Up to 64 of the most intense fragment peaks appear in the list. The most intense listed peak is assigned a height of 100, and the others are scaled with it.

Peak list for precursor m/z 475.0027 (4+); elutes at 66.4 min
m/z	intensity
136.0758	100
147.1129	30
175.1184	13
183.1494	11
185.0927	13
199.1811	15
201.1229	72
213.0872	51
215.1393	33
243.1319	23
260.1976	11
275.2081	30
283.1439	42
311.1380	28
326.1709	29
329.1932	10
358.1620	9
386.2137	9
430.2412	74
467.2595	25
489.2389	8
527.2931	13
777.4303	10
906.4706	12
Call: YFPDLEIIELHHDKK, 0.90
Molecular formula: C89H133N21O25 | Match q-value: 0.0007 | Source protein: 4-hydroxy-tetrahydrodipicolinate reductase (dapB, Q8DUL9) | Location: 135-149 | Taxon: Streptococcus mutans | Observed mass: 1895.982 Da | Residues the ladder does not order: Y1-F2, P3-I8, L10-H11, H12-D13
Fragment assignments: y1 at 147.11; y2 at 275.21; y4 at 527.29; y6 at 777.43; y7 at 906.47; b2 at 311.14; a2 at 283.14; internal-PDL at 326.17; internal-DLE at 358.16; imm Y at 136.08

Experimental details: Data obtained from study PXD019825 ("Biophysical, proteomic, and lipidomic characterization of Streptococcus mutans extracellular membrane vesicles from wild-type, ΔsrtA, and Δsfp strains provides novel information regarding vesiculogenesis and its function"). The sample is from Streptococcus mutans serotype C. Experimental condition: material: cytoplasmic membrane; medium: Terleckyj defined medium; genotype: srtA deletion. Cleavage enzyme: trypsin. Data were collected on Q Exactive HF.